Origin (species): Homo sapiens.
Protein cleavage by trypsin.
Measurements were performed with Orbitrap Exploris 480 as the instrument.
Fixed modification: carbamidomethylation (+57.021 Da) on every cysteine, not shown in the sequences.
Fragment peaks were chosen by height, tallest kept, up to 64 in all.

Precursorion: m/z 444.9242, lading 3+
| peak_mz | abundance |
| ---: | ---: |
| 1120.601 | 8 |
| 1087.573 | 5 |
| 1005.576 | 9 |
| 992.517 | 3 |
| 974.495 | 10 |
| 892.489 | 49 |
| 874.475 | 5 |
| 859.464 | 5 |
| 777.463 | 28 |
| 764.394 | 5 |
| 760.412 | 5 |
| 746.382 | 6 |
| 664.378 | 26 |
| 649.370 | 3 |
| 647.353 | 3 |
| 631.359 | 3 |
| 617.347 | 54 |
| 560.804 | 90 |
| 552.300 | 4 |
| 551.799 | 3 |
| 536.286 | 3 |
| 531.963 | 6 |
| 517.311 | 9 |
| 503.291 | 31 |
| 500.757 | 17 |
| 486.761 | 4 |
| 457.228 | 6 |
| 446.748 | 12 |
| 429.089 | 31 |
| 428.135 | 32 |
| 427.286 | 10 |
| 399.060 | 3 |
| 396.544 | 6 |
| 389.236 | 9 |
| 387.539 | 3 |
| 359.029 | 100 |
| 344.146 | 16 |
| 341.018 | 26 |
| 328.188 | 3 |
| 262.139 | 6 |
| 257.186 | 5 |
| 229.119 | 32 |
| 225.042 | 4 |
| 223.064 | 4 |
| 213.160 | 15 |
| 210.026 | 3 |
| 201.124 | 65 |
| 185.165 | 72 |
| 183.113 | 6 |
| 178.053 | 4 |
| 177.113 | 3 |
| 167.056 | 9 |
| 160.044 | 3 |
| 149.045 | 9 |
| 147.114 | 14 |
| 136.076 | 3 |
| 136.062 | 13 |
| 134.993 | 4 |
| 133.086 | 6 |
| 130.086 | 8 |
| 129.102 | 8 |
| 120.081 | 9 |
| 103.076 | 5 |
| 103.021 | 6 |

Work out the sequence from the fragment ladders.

The precursor sits at m/z 444.9242 with charge 3+, so the neutral mass is 1331.751 Da.

y series, read from the C-terminus, beginning at water plus a proton (19.018):
y1 147.114: +128.096 = K
y2 262.139: +115.025 = D
y4 517.311: +255.172 = maybe R + V; order not shown
y5 664.378: +147.067 = F
y6 777.463: +113.085 = L/I
y7 892.489: +115.026 = D
y8 1005.576: +113.087 = L/I
y9 1120.601: +115.025 = D
Interval from the last y ion to the full peptide (MH+): 212.16 = maybe L/I + V; order not shown

b-ion ladder, read starting at the N-terminus, from a single proton (1.007):
b2 213.160: +212.153 = maybe L/I + V; order not shown
b3 328.188: +115.028 = D

Reading, N- to C-terminus: <gap 212.153>DLDLF<gap 255.172>DK (unresolved stretches are given as masses). Leu and Ile weigh the same, so both are written L.

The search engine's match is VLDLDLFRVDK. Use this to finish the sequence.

VL weighs 212.152, for the gap of 212.153.
RV weighs 255.170, for the gap of 255.172.
Whole peptide: calculated 1331.745 Da, measured 1331.751.

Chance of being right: 0.99
Fragment ions: {"Imm-F": 120.081, "y1-H2O": 129.102, "y1-NH3": 130.086, "y1": 147.114, "a2": 185.165, "int(LD-CO)": 201.124, "b2": 213.160, "int(LD)": 229.119, "y2": 262.139, "b3": 328.188, "int(DLD)": 344.146, "y6^2+": 389.236, "y7^2+": 446.748, "int(LDLD)": 457.228, "y8^2+": 503.291, "y4": 517.311, "y9-H2O^2+": 551.799, "y9-H2O^2+ iso1": 552.300, "y9^2+": 560.804, "y10^2+": 617.347, "y5-NH3": 647.353, "y5": 664.378, "y6": 777.463, "y7-H2O": 874.475, "y7": 892.489, "y8": 1005.576, "y9": 1120.601}